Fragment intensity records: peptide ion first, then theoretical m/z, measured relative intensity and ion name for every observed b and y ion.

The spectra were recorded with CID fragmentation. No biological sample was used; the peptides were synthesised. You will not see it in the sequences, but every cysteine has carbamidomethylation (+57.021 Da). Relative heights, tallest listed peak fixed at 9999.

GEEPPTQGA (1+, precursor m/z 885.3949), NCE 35
(275.135,21) "y3+"
(376.183,16) "y4+"
(413.167,24) "b4+"
(473.235,252) "y5+"
(510.219,24) "b5+"
(570.288,9999) "y6+"
(611.267,586) "b6+"
(699.331,755) "y7+"
(739.326,6327) "b7+"
(796.347,1003) "b8+"
(828.373,11) "y8+"

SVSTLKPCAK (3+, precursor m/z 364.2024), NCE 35
(147.113,9) "y1+"
(187.108,1027) "b2+"
(218.150,6) "y2+"
(238.120,32) "y4++"
(274.140,51) "b3+"
(302.168,50) "y5++"
(308.687,39) "b6++"
(357.213,28) "b7++"
(375.187,4) "b4+"
(378.181,3) "y3+"
(409.234,166) "y7++"
(452.750,9999) "y8++"
(472.747,4) "b9++"
(475.233,140) "y4+"
(488.271,20) "b5+"
(502.284,131) "y9++"
(603.328,9) "y5+"
(616.366,1) "b6+"
(716.412,5) "y6+"
(817.460,1) "y7+"

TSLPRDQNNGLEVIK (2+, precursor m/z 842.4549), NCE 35
(260.197,1944) "y2+"
(302.171,468) "b3+"
(359.265,1661) "y3+"
(399.224,944) "b4+"
(399.709,944) "b7++"
(443.753,349) "y8++"
(488.308,1957) "y4+"
(513.752,882) "b9++"
(542.263,287) "b10++"
(555.325,1282) "b5+"
(565.296,378) "y10++"
(598.805,2568) "b11++"
(601.392,1586) "y5+"
(643.347,57) "y11++"
(658.413,2135) "y6+"
(663.326,4685) "b12++"
(670.352,7421) "b6+"
(691.873,3811) "y12++"
(712.860,2373) "b13++"
(748.415,3200) "y13++"
(769.402,1383) "b14++"
(772.456,1578) "y7+"
(791.931,1813) "y14++"
(798.410,3540) "b7+"
(886.499,751) "y8+"
(912.453,2201) "b8+"
(1014.558,3208) "y9+"
(1026.496,4614) "b9+"
(1083.518,2473) "b10+"
(1129.585,906) "y10+"
(1196.602,5131) "b11+"
(1285.686,143) "y11+"
(1325.644,9999) "b12+"
(1382.739,1654) "y12+"
(1424.713,8588) "b13+"
(1495.823,294) "y13+"
(1537.797,4968) "b14+"
(1582.855,77) "y14+"

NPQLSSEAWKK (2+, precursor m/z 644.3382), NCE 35
(212.103,191) "b2+"
(275.208,373) "y2+"
(331.187,34) "y5++"
(340.162,1311) "b3+"
(374.703,22) "y6++"
(418.219,110) "y7++"
(453.246,908) "b4+"
(461.287,548) "y3+"
(474.761,171) "y8++"
(532.324,899) "y4+"
(538.790,1628) "y9++"
(540.278,356) "b5+"
(571.285,231) "b10++"
(587.317,9999) "y10++"
(627.310,2159) "b6+"
(661.367,345) "y5+"
(748.399,1089) "y6+"
(756.352,280) "b7+"
(827.389,588) "b8+"
(835.431,5346) "y7+"
(948.515,3098) "y8+"
(1013.469,790) "b9+"
(1076.573,672) "y9+"
(1141.564,374) "b10+"
(1173.626,47) "y10+"

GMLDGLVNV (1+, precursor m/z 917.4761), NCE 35
(302.153,54) "b3+"
(331.198,218) "y3+"
(417.180,610) "b4+"
(444.282,182) "y4+"
(474.202,433) "b5+"
(501.303,415) "y5+"
(587.286,3525) "b6+"
(616.330,650) "y6+"
(686.354,9999) "b7+"
(729.414,1131) "y7+"
(800.397,3803) "b8+"
(860.455,31) "y8+"

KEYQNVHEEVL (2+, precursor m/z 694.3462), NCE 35
(231.170,143) "y2+"
(258.145,125) "b2+"
(360.213,147) "y3+"
(421.208,301) "b3+"
(450.222,90) "b7++"
(484.246,39) "y8++"
(489.255,62) "y4+"
(514.743,715) "b8++"
(549.267,31) "b4+"
(565.777,257) "y9++"
(579.265,6645) "b9++"
(626.314,1326) "y5+"
(628.799,9999) "b10++"
(663.310,32) "b5+"
(725.383,62) "y6+"
(762.378,951) "b6+"
(839.426,355) "y7+"
(899.437,648) "b7+"
(967.484,29) "y8+"
(1028.480,277) "b8+"
(1130.548,252) "y9+"
(1157.522,151) "b9+"
(1259.590,283) "y10+"

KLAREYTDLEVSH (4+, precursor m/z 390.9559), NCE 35
(156.077,507) "y1+"
(157.113,54) "b4+++"
(157.115,54) "b3++"
(171.592,316) "y3++"
(200.127,11) "b5+++"
(235.166,71) "b4++"
(236.114,308) "y4++"
(242.186,81) "b2+"
(243.109,740) "y2+"
(254.482,21) "b6+++"
(288.164,150) "b7+++"
(292.656,389) "y5++"
(326.507,94) "b8+++"
(342.177,4126) "y3+"
(350.169,56) "y6++"
(364.201,576) "b9+++"
(381.219,82) "b6++"
(407.215,3523) "b10+++"
(416.867,7) "y10+++"
(431.743,274) "b7++"
(440.238,395) "b11+++"
(440.546,395) "y11+++"
(469.249,521) "b12+++"
(471.220,2163) "y4+"
(478.240,74) "y12+++"
(482.225,46) "y8++"
(489.256,9999) "b8++"
(545.798,5136) "b9++"
(546.746,4304) "y9++"
(584.304,55) "y5+"
(598.367,22) "b5+"
(610.320,719) "b10++"
(659.854,31) "b11++"
(660.315,31) "y11++"
(699.331,2) "y6+"
(703.370,1) "b12++"
(716.857,1) "y12++"
(761.430,2) "b6+"
(800.378,1) "y7+"
(862.478,1) "b7+"
(963.442,2) "y8+"

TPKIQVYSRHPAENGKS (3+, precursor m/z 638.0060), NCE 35
(199.108,172) "b2+"
(203.108,100) "y4++"
(234.145,147) "y2+"
(291.166,288) "y3+"
(303.148,10) "y6++"
(327.203,508) "b3+"
(334.211,145) "b6++"
(351.674,479) "y7++"
(405.209,745) "y4+"
(420.204,135) "y8++"
(440.287,782) "b4+"
(459.258,40) "b8++"
(498.254,227) "y9++"
(534.252,402) "y5+"
(537.309,2311) "b9++"
(541.771,539) "y10++"
(568.345,411) "b5+"
(605.838,2998) "b10++"
(623.302,9999) "y11++"
(654.365,318) "b11++"
(667.414,876) "b6+"
(672.836,912) "y12++"
(689.883,1496) "b12++"
(702.342,1714) "y7+"
(736.866,3369) "y13++"
(754.404,3232) "b13++"
(793.408,4636) "y14++"
(811.426,2486) "b14++"
(830.477,662) "b7+"
(839.937,5170) "b15++"
(857.455,3352) "y15++"
(903.984,966) "b16++"
(905.982,438) "y16++"
(917.509,81) "b8+"
(995.502,65) "y9+"
(1073.610,263) "b9+"
(1082.534,117) "y10+"
(1210.669,418) "b10+"
(1245.597,65) "y11+"
(1344.666,16) "y12+"

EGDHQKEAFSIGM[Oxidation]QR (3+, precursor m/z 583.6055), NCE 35
(175.119,83) "y1+"
(187.071,10) "b2+"
(220.082,8) "b4++"
(225.610,22) "y3++"
(254.121,33) "y4++"
(284.112,87) "b5++"
(302.098,101) "b3+"
(303.178,384) "y2+"
(310.663,494) "y5++"
(348.159,152) "b6++"
(354.179,589) "y6++"
(412.680,466) "b7++"
(427.713,613) "y7++"
(439.157,1254) "b4+"
(448.199,515) "b8++"
(450.213,784) "y3+"
(463.232,75) "y8++"
(507.234,9999) "y4+"
(521.733,3137) "b9++"
(527.753,81) "y9++"
(565.249,2272) "b10++"
(567.216,417) "b5+"
(591.800,387) "y10++"
(620.318,3154) "y5+"
(621.791,2729) "b11++"
(650.302,466) "b12++"
(655.830,600) "y11++"
(695.311,150) "b6+"
(707.350,5000) "y6+"
(723.820,150) "b13++"
(724.359,382) "y12++"
(781.873,162) "y13++"
(787.849,108) "b14++"
(810.383,62) "y14++"
(824.353,251) "b7+"
(854.419,1282) "y7+"
(895.390,501) "b8+"
(925.456,426) "y8+"
(1042.459,445) "b9+"
(1054.499,97) "y9+"
(1129.491,79) "b10+"
(1182.594,8) "y10+"
(1242.575,20) "b11+"
(1299.596,8) "b12+"

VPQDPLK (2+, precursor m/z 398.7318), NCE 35
(147.113,222) "y1+"
(197.128,478) "b2+"
(260.197,24) "y2+"
(300.671,207) "y5++"
(325.187,57) "b3+"
(349.198,9999) "y6++"
(357.250,4091) "y3+"
(440.214,3696) "b4+"
(472.277,226) "y4+"
(537.267,22) "b5+"
(600.335,1672) "y5+"
(650.351,499) "b6+"
(697.388,2162) "y6+"

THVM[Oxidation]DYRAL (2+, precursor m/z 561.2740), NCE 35
(203.139,54) "y2+"
(239.114,5937) "b2+"
(243.112,11) "b4++"
(338.182,3723) "b3+"
(359.240,539) "y3+"
(382.158,20) "b6++"
(392.687,56) "y6++"
(442.221,320) "y7++"
(460.208,1561) "b7++"
(485.218,632) "b4+"
(495.727,1776) "b8++"
(510.750,3581) "y8++"
(522.303,9999) "y4+"
(600.245,6088) "b5+"
(637.330,1180) "y5+"
(763.308,298) "b6+"
(784.366,4467) "y6+"
(883.434,8525) "y7+"
(919.409,50) "b7+"
(990.446,46) "b8+"
(1020.493,15) "y8+"

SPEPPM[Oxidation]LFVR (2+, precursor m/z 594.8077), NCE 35
(175.119,211) "y1+"
(185.092,365) "b2+"
(274.187,368) "y2+"
(314.135,1229) "b3+"
(341.191,39) "y5++"
(389.718,1721) "y6++"
(411.187,67) "b4+"
(421.256,603) "y3+"
(438.244,9999) "y7++"
(502.765,309) "y8++"
(508.240,79) "b5+"
(534.340,370) "y4+"
(551.292,984) "y9++"
(655.276,65) "b6+"
(681.375,127) "y5+"
(768.360,112) "b7+"
(778.428,1110) "y6+"
(875.481,5659) "y7+"
(915.428,78) "b8+"
(1004.523,827) "y8+"
(1014.496,229) "b9+"
(1101.576,6) "y9+"

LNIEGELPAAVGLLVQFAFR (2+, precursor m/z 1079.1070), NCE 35
(322.187,223) "y2+"
(341.218,53) "b3+"
(393.224,366) "y3+"
(470.261,288) "b4+"
(527.282,119) "b5+"
(540.293,704) "y4+"
(575.343,85) "y10++"
(646.380,40) "y12++"
(656.325,742) "b6+"
(668.352,1407) "y5+"
(694.906,231) "y13++"
(751.448,754) "y14++"
(767.420,1476) "y6+"
(769.409,1550) "b7+"
(866.462,115) "b8+"
(880.504,1770) "y7+"
(937.499,368) "b9+"
(993.588,622) "y8+"
(1008.536,1041) "b10+"
(1022.565,154) "y19++"
(1050.609,4167) "y9+"
(1107.604,1388) "b11+"
(1149.678,1604) "y10+"
(1164.626,435) "b12+"
(1220.715,999) "y11+"
(1277.710,833) "b13+"
(1291.752,347) "y12+"
(1388.805,9999) "y13+"
(1390.794,3615) "b14+"
(1489.862,470) "b15+"
(1501.889,1343) "y14+"
(1617.921,317) "b16+"
(1630.932,183) "y15+"
(1687.953,478) "y16+"
(1764.990,100) "b17+"
(1816.996,70) "y17+"
(1836.027,218) "b18+"
(1983.095,215) "b19+"